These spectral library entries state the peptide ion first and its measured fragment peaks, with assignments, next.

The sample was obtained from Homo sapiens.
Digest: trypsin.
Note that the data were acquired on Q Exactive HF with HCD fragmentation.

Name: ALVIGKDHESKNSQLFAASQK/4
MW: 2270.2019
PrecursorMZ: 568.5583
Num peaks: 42
157.13 100 a(2)
185.13 67 b(2)
185.17 57
191.12 9
213.16 10
213.77 9
216.10 15 int SQ
217.43 53
278.29 9
284.20 12 b(3)
302.96 35
362.21 10 y(3)
433.24 19 y(4)
470.05 56
472.05 11
490.26 10 y(9)++
504.28 36 y(5)
522.78 9
545.04 9
556.27 8
557.88 9
605.31 10
605.82 41
620.31 10
625.65 21 y(17)+++
633.00 10
646.32 8
651.34 44 y(6)
655.35 10
657.34 12
657.66 11
663.35 45 y(18)+++
666.36 11 b(19)+++
687.35 27
690.36 13 b(13)++
696.37 28 y(19)+++
699.39 10
764.42 26 y(7)
893.44 11
937.97 20 y(17)++
979.52 10 y(9)
1210.63 9
Certainty: confident

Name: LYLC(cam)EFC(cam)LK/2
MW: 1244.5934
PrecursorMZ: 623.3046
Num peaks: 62
86.10 47 Imm-L/I
86.10 1
95.15 2
101.07 2
107.71 2
107.72 1
107.83 1
110.07 2
120.08 5 Imm-F
129.10 10 y(1)-H2O
130.09 3 y(1)-NH3
131.12 5
133.04 4 Imm-C(cam)
136.08 73 Imm-Y
136.09 2
147.11 6 y(1)
175.12 2
246.13 4 int LC(cam)-CO
249.16 100 a(2)
257.10 2
260.20 4 y(2)
274.12 8 int LC(cam)
277.15 46 b(2)
288.20 2
290.08 5 int C(cam)E
302.96 6
308.11 2 int FC(cam)
312.16 2
390.24 3 b(3)
403.16 5
419.14 2 int C(cam)EF-H2O
420.23 16 y(3)
428.69 4 y(6)++
437.15 8 int C(cam)EF
454.18 1
472.19 1
485.23 4 y(7)++
504.28 1
506.17 2
522.26 1
550.23 4 int LC(cam)EF
567.30 16 y(4)
597.18 5
619.25 2
631.86 2
654.38 1
678.33 3 y(5)-H2O
682.27 2
696.34 19 y(5)
710.26 6
765.35 1
771.90 1
795.36 1
823.35 1
839.35 3 y(6)-NH3
856.18 2
856.37 54 y(6)
878.44 1
917.93 1
969.45 62 y(7)
1028.59 1
1132.52 10 y(8)
Certainty: confident

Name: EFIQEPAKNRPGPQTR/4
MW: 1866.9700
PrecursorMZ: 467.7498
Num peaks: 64
129.10 14
131.12 6
136.08 7
147.11 3
158.09 3 y(1)-NH3
159.11 5
175.12 11 y(1)
186.09 5
195.08 4
201.09 4
212.10 6
213.09 3
225.12 3
230.11 9
231.11 39
233.17 4
240.10 9
241.08 6
242.15 10
249.12 12 a(2)
258.11 9
259.11 4 b(2)-H2O
271.18 24
302.93 6
302.98 7
344.20 4
400.16 3
407.19 5
407.90 32 y(11)+++
444.91 28
449.23 8
463.25 12 y(8)++
481.59 4
481.92 6
482.25 4
487.60 31
487.93 77
493.60 9 y(13)+++
508.29 3
519.61 7
519.95 8
520.28 9
527.31 8
527.80 4
531.29 16 y(14)+++
541.36 4
543.31 4
562.82 11 y(10)++
599.85 6
602.83 6 y(11)-NH3++
611.35 100 y(11)++
619.35 6
655.35 9 y(6)
666.86 4 y(12)-H2O++
667.36 4 y(12)-NH3++
675.87 27 y(12)++
730.38 3
731.39 11
739.90 6 y(13)++
740.40 12
745.38 3
747.40 4
834.44 14
858.42 5
Certainty: confident